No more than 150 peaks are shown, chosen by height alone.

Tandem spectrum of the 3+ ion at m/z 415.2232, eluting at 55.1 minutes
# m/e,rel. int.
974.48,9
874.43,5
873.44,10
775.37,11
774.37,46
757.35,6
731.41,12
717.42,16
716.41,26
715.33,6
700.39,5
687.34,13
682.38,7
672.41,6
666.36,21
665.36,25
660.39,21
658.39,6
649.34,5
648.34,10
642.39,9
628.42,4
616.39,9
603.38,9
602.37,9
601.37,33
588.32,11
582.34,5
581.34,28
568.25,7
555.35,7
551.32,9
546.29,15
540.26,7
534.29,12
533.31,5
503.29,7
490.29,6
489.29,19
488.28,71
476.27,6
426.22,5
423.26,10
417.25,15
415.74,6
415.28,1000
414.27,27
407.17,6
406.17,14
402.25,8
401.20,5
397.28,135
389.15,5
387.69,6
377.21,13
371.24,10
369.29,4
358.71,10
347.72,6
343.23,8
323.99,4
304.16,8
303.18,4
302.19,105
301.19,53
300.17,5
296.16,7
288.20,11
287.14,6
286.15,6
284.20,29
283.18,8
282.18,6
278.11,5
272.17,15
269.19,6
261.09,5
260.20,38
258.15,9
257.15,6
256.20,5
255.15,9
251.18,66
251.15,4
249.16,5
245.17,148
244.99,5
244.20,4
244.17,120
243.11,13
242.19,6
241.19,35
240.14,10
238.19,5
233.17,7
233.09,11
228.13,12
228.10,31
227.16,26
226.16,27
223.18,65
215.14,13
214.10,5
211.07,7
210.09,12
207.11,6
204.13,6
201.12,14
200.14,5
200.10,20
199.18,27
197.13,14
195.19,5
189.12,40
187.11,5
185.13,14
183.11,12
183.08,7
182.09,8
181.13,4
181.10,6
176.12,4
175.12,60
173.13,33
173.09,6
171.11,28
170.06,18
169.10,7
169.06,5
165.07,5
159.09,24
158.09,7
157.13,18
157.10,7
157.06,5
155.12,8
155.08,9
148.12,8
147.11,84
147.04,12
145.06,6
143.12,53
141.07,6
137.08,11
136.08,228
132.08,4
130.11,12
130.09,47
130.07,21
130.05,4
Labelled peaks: y1 (175.12), y3 (426.22), y4 (540.26), y5 (687.34), y6 (774.37), y6²⁺ (387.69), y7 (873.44), y8 (974.48), b2 (171.11), y1-NH3 (158.09), a2 (143.12), a3 (242.19), y1 M+1 (176.12), y6 M+1 (775.37)
Call: IGVTVSFNNHR
Assignment confidence: probable, 90%
Mods: none | Formula: C54H86N18O16 | Calculated mass: 1242.6469 Da | Precursor error: +0.7 ppm | Explained intensity: 7% | Bonds covered: 8 of 10 | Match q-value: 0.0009 | Precursor neutral mass: 1242.648 Da

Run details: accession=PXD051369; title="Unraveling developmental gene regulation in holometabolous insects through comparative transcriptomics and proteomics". In terms of species, the sample is from Bombyx mori. Sample details: material: whole animal; time: pupa, day 3 post-pupation; stage: pupa. Protease: trypsin. Which instrument and fragmentation? Orbitrap Exploris 480 and HCD.